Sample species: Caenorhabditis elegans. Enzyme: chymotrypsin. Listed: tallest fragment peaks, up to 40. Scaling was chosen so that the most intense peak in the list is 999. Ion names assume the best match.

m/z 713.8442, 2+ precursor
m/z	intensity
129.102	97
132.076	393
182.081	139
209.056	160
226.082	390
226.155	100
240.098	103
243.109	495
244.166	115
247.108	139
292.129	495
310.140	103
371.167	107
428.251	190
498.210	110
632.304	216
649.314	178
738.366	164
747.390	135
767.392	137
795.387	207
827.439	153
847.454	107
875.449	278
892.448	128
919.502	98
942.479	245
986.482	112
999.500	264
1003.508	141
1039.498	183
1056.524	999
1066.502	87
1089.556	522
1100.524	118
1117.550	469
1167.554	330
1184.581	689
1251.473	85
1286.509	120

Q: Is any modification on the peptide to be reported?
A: No modification to report.

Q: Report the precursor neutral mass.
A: From (m/z − 1.00728) × 2 we get 1425.674 Da.

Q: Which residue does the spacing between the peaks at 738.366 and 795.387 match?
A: The gap amounts to 57.021; the matching residue is glycine (G) at residue mass 57.021.

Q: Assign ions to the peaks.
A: 182.08: y1, 310.14: y2, 632.30: y5, 942.48: y8, 999.50: y9, 1056.52: y10, 1184.58: y11, 243.11: b2, 371.17: b3, 738.37: b7, 795.39: b8, 1117.55: b11, 292.13: y2-H2O, 1039.50: y10-NH3, 1167.55: y11-NH3, 226.08: b2-NH3, 1100.52: b11-NH3, 767.39: a8, 1089.56: a11

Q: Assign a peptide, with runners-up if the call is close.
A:
  NQQGGPRGPPQQY (0.99)

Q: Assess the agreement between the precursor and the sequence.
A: Since the calculated m/z is 713.8447, the error works out to -0.8 ppm.